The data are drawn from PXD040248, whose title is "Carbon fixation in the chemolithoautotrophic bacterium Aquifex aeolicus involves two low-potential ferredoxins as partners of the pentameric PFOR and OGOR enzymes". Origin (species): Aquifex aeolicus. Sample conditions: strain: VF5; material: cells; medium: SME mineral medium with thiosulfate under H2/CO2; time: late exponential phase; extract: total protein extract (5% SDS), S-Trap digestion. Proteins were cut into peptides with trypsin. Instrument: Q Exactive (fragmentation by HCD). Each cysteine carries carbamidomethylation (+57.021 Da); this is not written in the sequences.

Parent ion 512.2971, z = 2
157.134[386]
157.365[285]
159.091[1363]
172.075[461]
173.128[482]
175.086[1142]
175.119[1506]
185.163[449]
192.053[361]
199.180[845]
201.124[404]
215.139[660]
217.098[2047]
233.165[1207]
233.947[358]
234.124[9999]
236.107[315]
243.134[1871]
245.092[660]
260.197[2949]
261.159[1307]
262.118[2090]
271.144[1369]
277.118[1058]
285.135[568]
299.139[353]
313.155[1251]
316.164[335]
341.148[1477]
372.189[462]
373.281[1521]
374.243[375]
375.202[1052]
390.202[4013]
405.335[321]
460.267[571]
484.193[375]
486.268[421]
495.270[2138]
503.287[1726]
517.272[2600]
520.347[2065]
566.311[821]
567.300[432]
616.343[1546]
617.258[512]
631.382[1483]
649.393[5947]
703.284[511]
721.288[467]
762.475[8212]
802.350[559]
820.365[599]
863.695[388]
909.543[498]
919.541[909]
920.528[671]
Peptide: NFLEFLLK
Confidence in the match: 99%
Mods: none | Molecular formula: C51H78N10O12 | Mass error: -0.4 ppm | Share of listed intensity explained: 62% | Backbone bonds with an ion: 6 of 7 | Residues the ladder does not order: L7-K8
Marked peaks: 215.139 -> int(LE-CO), 233.165 -> int(FL-CO), 234.124 -> a2, 243.134 -> int(LE), 245.092 -> b2-NH3, 260.197 -> y2, 261.159 -> int(FL), 262.118 -> b2, 277.118 -> int(EF), 372.189 -> int(FLE-H2O), 373.281 -> y3, 374.243 -> int(FLL), 375.202 -> b3, 390.202 -> int(FLE), 503.287 -> precursor-H2O(2+), 520.347 -> y4, 631.382 -> y5-H2O, 649.393 -> y5, 762.475 -> y6, 909.543 -> y7